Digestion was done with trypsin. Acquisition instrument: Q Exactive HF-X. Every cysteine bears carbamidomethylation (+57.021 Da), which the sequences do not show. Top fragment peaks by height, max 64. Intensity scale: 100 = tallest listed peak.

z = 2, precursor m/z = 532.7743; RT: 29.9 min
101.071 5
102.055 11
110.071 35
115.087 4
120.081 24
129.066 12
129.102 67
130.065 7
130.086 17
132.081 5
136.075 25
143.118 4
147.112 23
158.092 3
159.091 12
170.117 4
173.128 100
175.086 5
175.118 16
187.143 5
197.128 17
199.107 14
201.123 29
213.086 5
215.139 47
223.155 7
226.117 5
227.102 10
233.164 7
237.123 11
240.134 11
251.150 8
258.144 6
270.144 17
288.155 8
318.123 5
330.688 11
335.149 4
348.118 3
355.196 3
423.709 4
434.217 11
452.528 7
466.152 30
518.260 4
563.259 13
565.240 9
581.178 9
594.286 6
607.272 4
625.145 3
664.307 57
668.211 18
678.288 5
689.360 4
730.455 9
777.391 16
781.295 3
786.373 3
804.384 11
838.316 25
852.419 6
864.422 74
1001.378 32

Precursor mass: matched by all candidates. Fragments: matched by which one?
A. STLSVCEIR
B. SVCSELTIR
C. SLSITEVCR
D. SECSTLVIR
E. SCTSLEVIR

C - SLSITEVCR.

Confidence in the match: 99%
Peak labels: y1+ 175.118 | y2+ 335.149 | y3+ 434.217 | y4+ 563.259 | y5+ 664.307 | y6+ 777.391 | y7+ 864.422 | b2+ 201.123 | b3+ 288.155 | y1-NH3+ 158.092 | y2-NH3+ 318.123 | y7-H2O++ 423.709 | b3-H2O+ 270.144 | a2+ 173.128 | immonium E 102.055